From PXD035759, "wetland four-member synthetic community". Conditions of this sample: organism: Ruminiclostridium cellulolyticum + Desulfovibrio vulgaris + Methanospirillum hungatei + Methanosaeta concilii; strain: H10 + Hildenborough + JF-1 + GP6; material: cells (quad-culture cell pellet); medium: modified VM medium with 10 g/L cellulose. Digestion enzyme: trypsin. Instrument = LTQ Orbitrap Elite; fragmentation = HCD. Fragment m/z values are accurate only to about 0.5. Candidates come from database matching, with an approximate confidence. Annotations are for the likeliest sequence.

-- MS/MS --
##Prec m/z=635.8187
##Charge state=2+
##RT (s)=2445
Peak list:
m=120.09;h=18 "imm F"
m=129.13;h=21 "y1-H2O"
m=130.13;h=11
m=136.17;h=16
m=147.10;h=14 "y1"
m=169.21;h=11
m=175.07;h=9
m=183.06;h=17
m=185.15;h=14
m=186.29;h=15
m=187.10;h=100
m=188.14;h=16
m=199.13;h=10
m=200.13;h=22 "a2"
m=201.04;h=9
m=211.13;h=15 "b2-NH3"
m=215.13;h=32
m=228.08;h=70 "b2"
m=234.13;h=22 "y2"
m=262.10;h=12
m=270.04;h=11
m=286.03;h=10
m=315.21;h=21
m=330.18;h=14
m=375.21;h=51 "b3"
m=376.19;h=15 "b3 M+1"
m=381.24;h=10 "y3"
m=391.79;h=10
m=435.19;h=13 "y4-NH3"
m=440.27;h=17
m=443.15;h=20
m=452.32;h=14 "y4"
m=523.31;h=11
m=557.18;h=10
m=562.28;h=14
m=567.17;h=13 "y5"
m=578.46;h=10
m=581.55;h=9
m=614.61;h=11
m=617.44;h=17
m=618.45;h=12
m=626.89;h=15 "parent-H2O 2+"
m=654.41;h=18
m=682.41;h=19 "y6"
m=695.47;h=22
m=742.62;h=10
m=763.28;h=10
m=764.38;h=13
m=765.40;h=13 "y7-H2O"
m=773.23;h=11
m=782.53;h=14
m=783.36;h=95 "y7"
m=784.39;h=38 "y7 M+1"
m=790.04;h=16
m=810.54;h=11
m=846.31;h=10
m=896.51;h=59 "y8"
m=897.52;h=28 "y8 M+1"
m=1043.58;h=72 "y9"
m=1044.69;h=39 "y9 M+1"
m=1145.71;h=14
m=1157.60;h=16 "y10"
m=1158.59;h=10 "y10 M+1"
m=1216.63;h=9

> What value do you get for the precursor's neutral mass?
1269.623 Da, which is the difference m/z − 1.00728 multiplied by 2.

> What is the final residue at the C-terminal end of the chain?
K, that is, lysine.

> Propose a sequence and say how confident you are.
- INFITDDAFSK, 0.99

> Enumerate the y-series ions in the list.
y1, y2, y3, y4, y5, y6, y7, y8, y9 and y10.

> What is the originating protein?
Methyltransferase type 12 (Ccel_1052, B8I9F2, Ruminiclostridium cellulolyticum), residues 126 to 136.